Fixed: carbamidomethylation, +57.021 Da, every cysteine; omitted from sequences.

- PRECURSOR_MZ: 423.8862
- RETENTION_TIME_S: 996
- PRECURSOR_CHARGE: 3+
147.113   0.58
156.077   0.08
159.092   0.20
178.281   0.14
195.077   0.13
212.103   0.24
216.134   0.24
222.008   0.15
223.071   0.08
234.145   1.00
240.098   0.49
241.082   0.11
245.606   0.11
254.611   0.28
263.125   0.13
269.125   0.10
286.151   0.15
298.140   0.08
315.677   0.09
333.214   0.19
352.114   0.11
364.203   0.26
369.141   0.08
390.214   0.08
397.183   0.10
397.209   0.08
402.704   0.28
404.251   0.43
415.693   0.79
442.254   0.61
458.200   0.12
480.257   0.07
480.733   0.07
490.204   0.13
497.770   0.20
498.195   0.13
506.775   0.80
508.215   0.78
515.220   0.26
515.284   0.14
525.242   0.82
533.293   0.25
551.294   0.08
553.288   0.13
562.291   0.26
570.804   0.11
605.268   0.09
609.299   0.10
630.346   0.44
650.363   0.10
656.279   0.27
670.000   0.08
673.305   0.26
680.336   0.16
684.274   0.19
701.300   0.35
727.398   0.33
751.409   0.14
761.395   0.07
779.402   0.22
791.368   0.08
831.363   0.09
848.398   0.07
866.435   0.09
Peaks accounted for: 147.113 -> y1+ +K, 234.145 -> y2+ +S, 333.214 -> y3+ +V, 404.251 -> y4+ +A, 533.293 -> y5+ +E, 630.346 -> y6+ +P, 315.677 -> y6++, 727.398 -> y7+ +P, 364.203 -> y7++, 442.254 -> y8++ +R, 506.775 -> y9++ +E, 570.804 -> y10++ +Q, 216.134 -> y2-H2O+, 515.284 -> y5-H2O+, 497.770 -> y9-H2O++, 562.291 -> y10-NH3++, 240.098 -> b2-H2O+, 241.082 -> b2-NH3+, 369.141 -> b3-H2O+, 525.242 -> b4-H2O+, 263.125 -> b4-H2O++, 848.398 -> b7-H2O+, 286.151 -> internal-ER, 298.140 -> internal-PEA, 397.209 -> internal-PEAV, 480.257 -> internal-ERPP
Match: EQERPPEAVSK
Posterior probability: 0.99
Modified residues: none
Chemical formula: C53H88N16O20
Calculated mass: 1268.6361 Da
Share of listed intensity explained: 54%
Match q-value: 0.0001
Residues the ladder does not order: none

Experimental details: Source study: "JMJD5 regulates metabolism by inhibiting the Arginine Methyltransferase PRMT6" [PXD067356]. The study's record names Homo sapiens and Mus musculus. Sample details: genotype: JMJD5 wild type. Digest: trypsin. Instrument: Orbitrap Fusion Lumos (fragmentation by HCD).